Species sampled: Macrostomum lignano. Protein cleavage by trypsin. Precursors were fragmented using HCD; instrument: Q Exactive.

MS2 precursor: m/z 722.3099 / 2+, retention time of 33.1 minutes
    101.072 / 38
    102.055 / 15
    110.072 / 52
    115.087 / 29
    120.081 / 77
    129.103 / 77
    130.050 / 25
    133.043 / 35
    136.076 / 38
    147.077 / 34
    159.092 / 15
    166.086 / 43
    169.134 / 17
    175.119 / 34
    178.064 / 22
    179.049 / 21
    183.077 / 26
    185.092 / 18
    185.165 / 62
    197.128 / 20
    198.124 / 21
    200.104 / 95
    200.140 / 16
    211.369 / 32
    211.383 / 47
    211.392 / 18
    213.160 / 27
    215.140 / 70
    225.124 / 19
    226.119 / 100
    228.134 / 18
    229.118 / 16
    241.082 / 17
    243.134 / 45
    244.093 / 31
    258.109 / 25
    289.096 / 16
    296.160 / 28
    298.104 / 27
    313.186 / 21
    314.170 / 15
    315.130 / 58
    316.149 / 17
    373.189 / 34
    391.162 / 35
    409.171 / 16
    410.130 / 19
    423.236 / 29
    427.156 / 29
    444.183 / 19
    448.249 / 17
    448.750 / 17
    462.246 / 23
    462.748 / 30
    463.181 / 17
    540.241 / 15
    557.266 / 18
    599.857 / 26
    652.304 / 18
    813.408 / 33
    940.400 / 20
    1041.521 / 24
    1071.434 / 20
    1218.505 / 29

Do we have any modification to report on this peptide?
Yes. Modification(s): carbamidomethylation on C5.

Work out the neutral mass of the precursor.
Take the m/z, subtract 1.00728, multiply what remains by 2, and you get 1442.605 Da.

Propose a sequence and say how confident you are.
{"PQFMC[Carbamidomethyl]QGGDFTR": 0.99}

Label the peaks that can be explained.
ion	m/z
b(2)	226.119
F immonium	120.081
Q immonium	101.072
C(cam) immonium	133.043
b(3)	373.189
y(1)	175.119
y(3)	423.236
y(10)	1218.505
a(2)	198.124
y(8)	940.400
y(9)	1071.434
y(6)	652.304

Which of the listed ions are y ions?
y1, y3, y6, y8, y9 and y10.

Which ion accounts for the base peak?
The signal at m/z 226.119 corresponds to b(2), namely the first 2 residues (PQ), charge 1+.